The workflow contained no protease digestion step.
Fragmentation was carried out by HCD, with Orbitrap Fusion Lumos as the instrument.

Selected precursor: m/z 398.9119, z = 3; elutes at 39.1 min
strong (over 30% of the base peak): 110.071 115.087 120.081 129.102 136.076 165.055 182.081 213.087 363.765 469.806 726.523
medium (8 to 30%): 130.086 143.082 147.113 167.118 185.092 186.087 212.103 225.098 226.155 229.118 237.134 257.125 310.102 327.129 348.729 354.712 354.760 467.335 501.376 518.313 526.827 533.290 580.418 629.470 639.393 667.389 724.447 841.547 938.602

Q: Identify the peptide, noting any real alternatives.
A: AANPDPKKLLK, firm

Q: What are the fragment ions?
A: 115.087 (a2) | 129.102 (y1-H2O) | 130.086 (y1-NH3) | 143.082 (b2) | 147.113 (y1) | 257.125 (b3) | 327.129 (int NPD) | 363.765 (y6(2+)) | 467.335 (int PKKL) | 469.806 (y8(2+)) | 501.376 (y4) | 518.313 (y9-NH3(2+)) | 526.827 (y9(2+)) | 580.418 (int PKKLL) | 629.470 (y5) | 726.523 (y6) | 841.547 (y7) | 938.602 (y8)